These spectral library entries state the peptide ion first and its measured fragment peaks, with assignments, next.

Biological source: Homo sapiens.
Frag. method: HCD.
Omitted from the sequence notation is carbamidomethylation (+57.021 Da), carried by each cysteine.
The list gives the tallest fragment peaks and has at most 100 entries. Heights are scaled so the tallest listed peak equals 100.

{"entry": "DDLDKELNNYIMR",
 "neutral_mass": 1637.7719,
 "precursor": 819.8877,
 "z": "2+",
 "mz": [116.071, 120.081, 129.102, 130.086, 136.075, 143.117, 147.113, 158.092, 159.091, 159.113, 169.133, 171.113, 173.128, 175.119, 183.112, 185.056, 185.164, 187.108, 197.128, 201.123, 203.066, 209.091, 214.118, 215.139, 226.118, 229.118, 231.061, 240.133, 242.150, 243.133, 244.129, 244.165, 268.166, 274.186, 284.195, 286.176, 289.132, 302.132, 306.158, 316.152, 325.186, 343.201, 344.143, 355.161, 361.218, 373.170, 408.184, 419.243, 447.256, 450.679, 459.165, 459.220, 524.230, 536.250, 549.728, 571.742, 572.232, 582.306, 590.811, 620.746, 621.327, 648.327, 649.324, 690.328, 696.348, 698.300, 704.860, 716.310, 730.374, 755.465, 762.380, 774.861, 777.383, 778.376, 780.357, 788.413, 788.900, 789.370, 789.870, 790.361, 793.369, 798.372, 800.395, 802.370, 810.388, 811.385, 862.403, 894.441, 923.472, 1034.505, 1052.515, 1063.506, 1070.546, 1104.539, 1137.514, 1138.522, 1180.614, 1279.572, 1295.636, 1601.816],
 "intensity": [3, 19, 100, 9, 33, 11, 8, 9, 4, 12, 9, 15, 4, 65, 4, 5, 4, 14, 10, 16, 15, 4, 3, 4, 32, 13, 31, 5, 3, 3, 27, 4, 5, 3, 5, 4, 4, 3, 19, 4, 4, 3, 10, 4, 33, 3, 4, 5, 4, 4, 4, 12, 4, 3, 26, 9, 3, 11, 10, 4, 4, 5, 17, 5, 19, 6, 5, 15, 4, 4, 4, 4, 5, 11, 4, 5, 3, 16, 17, 5, 4, 43, 3, 9, 36, 53, 20, 4, 65, 5, 70, 4, 3, 5, 3, 4, 18, 4, 24, 42],
 "ann": ["", "", "", "", "immonium Y", "", "", "y1-NH3", "", "", "", "", "", "y1", "", "", "", "", "", "internal DL-CO", "a2", "", "", "internal EL-CO", "", "internal DL", "b2", "", "", "internal EL", "internal DK", "", "", "", "", "", "y2-NH3", "", "y2", "a3", "", "", "b3", "internal DKE-H2O", "", "internal DKE", "", "y3", "", "", "b4", "", "", "", "", "", "", "y4", "y9^2+", "", "", "y10^2+", "", "", "y5", "b6-H2O", "y11^2+", "b6", "", "", "y12^2+", "", "", "", "", "", "", "", "", "", "y6-NH3", "", "", "", "y6", "p-NH3^2+", "", "", "y7", "y8-H2O", "y8", "", "", "", "", "", "y9", "", "y10", ""]}
Assignment confidence: 0.99